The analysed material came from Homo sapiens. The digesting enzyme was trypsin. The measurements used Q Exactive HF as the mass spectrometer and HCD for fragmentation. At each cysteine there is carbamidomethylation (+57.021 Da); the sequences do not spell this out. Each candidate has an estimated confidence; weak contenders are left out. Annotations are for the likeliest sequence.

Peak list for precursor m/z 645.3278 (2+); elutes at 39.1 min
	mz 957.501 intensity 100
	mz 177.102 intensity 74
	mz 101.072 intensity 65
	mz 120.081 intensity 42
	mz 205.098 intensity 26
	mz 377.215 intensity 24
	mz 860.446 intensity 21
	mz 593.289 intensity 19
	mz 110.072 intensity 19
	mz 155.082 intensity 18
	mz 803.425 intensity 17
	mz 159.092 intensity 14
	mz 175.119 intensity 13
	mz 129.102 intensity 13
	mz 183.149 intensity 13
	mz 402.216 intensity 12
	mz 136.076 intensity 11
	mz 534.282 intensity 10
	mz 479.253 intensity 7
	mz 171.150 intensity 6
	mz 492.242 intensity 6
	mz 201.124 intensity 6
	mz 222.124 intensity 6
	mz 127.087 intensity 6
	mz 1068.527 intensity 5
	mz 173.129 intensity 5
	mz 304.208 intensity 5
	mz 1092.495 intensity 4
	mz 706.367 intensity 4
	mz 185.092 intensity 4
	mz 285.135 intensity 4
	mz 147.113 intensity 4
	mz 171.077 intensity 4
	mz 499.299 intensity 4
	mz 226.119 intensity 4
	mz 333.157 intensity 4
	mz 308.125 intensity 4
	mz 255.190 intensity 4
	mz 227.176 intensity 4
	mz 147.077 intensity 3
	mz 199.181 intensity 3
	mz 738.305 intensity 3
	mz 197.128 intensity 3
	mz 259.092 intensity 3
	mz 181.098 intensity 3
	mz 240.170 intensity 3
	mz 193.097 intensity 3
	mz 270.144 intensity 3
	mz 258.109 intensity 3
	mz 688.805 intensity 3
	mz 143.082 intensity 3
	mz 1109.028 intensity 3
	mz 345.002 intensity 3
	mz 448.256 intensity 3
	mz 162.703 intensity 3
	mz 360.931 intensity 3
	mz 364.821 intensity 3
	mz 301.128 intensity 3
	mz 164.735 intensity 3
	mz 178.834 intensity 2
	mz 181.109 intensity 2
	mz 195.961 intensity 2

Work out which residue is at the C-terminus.
Arginine, symbol R.

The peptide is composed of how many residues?
The peptide has 12 residues.

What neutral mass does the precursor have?
Neutral mass = 2 × (m/z − 1.00728) = 1288.641 Da.

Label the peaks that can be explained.
y(1) 175.119
y(3) 377.215
y(4) 492.242
y(5) 593.289
y(6) 706.367
y(7) 803.425
y(7)++ 402.216
y(8) 860.446
y(9) 957.501
y(9)++ 479.253
b(2) 205.098
b(3) 333.157
y(10)-NH3 1068.527
y(10)-H2O++ 534.282
a(2) 177.102
internal PG-CO 127.087
internal PG 155.082
internal QP 226.119
imm. Q 101.072
imm. F 120.081

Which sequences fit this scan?
GFQPGPITDTTR 0.99